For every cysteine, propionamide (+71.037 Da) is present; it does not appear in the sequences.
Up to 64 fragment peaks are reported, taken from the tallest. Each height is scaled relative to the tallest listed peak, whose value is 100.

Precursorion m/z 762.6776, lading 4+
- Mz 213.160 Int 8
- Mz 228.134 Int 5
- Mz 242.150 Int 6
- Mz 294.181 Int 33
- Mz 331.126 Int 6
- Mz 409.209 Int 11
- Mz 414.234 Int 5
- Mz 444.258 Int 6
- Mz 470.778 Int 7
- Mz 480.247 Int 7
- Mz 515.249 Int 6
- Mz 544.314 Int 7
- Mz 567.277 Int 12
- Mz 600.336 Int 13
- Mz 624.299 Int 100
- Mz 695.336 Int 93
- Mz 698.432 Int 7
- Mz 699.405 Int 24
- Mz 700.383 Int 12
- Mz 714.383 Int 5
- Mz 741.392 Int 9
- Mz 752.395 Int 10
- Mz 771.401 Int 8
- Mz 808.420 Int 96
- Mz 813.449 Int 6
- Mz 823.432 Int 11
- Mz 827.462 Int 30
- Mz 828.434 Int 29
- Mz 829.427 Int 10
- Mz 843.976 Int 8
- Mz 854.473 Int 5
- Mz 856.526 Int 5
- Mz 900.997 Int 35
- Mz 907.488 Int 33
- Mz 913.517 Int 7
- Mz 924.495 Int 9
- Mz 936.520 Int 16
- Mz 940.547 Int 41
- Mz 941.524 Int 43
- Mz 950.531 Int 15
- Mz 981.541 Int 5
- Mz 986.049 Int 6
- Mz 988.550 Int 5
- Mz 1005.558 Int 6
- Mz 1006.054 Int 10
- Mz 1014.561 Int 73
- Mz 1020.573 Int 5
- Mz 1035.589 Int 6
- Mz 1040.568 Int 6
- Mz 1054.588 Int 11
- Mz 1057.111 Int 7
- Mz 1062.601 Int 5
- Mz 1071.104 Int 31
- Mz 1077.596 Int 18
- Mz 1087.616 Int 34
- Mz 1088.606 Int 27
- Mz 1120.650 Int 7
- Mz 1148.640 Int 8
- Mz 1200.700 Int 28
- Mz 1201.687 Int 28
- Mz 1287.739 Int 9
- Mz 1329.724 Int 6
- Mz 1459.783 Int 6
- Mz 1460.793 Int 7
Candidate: KVAETAVQLFISGDKVNVAGLVLAGSADFK
Match probability: 99%
Modified residues: none; Elemental formula: C138H227N35O42; Monoisotopic mass: 3046.6703 Da; Error: +3.6 ppm; Bond coverage: 21 of 29; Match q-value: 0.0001; Protein match: Eukaryotic peptide chain release factor subunit 1 (ETF1, P62495); Position in protein: 204-233; Neutral mass: 3046.681 Da
Peak annotations:
mz,ion
294.181,y2
409.209,y3
480.247,y4
567.277,y5
624.299,y6
695.336,y7
808.420,y8
907.488,y9
1020.573,y10
1077.596,y11
1148.640,y12
924.495,y19++
600.336,b6
699.405,b7
827.462,b8
414.234,b8++
940.547,b9
470.778,b9++
1087.616,b10
544.314,b10++
1200.700,b11
1287.739,b12
1459.783,b14
843.976,b16++
900.997,b17++
950.531,b18++
986.049,b19++
1014.561,b20++
1071.104,b21++
941.524,b18-H2O++
1005.558,b20-H2O++
1006.054,b20-NH3++
213.160,LV internal
228.134,VQ internal
242.150,QL internal
331.126,GSAD internal
1460.793,b14 isotope

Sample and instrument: This one is from Homo sapiens. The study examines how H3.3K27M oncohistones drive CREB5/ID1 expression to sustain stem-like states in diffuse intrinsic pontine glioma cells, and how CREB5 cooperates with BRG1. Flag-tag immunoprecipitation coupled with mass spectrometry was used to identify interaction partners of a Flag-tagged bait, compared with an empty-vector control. Experimental condition: material: anti-Flag immunoprecipitate from whole-cell lysate; extract: Flag affinity pull-down, SDS-PAGE gel bands. Digestion of the proteins employed trypsin. Fragment spectra were generated by HCD and measured on Q Exactive HF.